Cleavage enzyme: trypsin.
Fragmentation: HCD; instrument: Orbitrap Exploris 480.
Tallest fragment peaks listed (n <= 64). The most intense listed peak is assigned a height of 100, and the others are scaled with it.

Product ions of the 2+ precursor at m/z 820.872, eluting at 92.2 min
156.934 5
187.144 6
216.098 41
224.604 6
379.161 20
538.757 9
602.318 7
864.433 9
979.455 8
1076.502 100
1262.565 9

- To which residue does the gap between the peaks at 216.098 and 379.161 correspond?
  The spacing comes out at 163.063. That corresponds to tyrosine (Y), residue mass 163.063.

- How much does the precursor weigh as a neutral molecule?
  (m/z − 1.00728) × 2 = 1639.729 Da.

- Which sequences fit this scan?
  TNYWPDFDEQVAR, 0.99

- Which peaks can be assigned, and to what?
  216.098 (b2); 379.161 (b3); 538.757 (y9^2+); 602.318 (y5); 864.433 (y7); 979.455 (y8); 1076.502 (y9); 1262.565 (y10)

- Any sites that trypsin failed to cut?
  No missed sites.